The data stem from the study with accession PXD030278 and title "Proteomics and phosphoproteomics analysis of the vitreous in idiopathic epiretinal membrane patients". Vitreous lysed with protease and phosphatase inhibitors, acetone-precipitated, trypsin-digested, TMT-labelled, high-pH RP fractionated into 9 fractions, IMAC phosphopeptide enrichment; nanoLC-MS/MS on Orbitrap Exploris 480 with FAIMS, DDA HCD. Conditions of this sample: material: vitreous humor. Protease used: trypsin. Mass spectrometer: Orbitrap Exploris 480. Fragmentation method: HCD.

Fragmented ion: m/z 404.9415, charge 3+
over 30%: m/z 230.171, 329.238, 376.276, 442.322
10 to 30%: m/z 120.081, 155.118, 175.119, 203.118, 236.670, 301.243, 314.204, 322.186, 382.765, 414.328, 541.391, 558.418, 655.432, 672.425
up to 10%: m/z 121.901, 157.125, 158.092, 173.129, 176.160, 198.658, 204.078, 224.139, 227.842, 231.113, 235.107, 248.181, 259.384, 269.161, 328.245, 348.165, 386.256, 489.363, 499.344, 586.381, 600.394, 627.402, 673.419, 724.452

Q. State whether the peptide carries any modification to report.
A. Yes, record a TMT 6/10/11-plex tag on the N-terminus, dehydration on S5 and a TMT 6/10/11-plex tag on K7.

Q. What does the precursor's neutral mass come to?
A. Evaluating 3 × (m/z − 1.00728) gives 1211.803 Da.

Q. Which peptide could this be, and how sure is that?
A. [+229.1629]-VIVNS[-18.0106]LK[+229.1629] (highly likely, 90%)

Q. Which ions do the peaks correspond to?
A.
cleaved tag 230.171
y2-NH3++ 236.670
a1 301.243
b1 329.238
y1 376.276
y5++ 386.256
a2 414.328
b2 442.322
y2 489.363
b3 541.391
b4 655.432
y4 672.425
b5 724.452

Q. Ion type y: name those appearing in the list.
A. y1, y2, y4 and y5.